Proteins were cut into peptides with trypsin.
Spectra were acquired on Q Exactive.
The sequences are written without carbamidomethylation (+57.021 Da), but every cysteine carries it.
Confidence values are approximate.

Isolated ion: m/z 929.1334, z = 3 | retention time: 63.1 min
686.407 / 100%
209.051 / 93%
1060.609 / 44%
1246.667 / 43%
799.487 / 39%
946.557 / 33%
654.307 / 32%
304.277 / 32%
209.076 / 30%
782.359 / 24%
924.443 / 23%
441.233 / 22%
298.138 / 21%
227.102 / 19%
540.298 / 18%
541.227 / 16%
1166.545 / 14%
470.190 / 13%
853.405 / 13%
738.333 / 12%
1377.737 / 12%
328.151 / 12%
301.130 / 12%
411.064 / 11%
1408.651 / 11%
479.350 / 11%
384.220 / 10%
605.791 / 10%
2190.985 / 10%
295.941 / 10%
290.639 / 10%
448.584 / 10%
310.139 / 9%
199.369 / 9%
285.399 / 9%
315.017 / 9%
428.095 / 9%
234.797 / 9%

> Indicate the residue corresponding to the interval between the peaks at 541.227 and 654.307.
The spacing of 113.080 matches leucine or isoleucine (L/I), whose residue mass is 113.084.

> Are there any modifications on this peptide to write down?
No, none.

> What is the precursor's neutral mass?
It comes to 2784.378 Da, via (m/z − 1.00728) × 3.

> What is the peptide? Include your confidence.
AGDPEALQAALENQMWNFLPTEIVK
Match probability: 0.99

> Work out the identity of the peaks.
686.407 = y6, 799.487 = y7, 946.557 = y8, 1060.609 = y9, 1246.667 = y10, 1377.737 = y11, 470.190 = b5, 541.227 = b6, 654.307 = b7, 782.359 = b8, 853.405 = b9, 924.443 = b10, 1408.651 = b14, 227.102 = internal-PE, 298.138 = internal-PEA, 301.130 = internal-WN, 310.139 = internal-PTE-H2O, 328.151 = internal-PTE, 441.233 = internal-LPTE

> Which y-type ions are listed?
y6, y7, y8, y9, y10 and y11.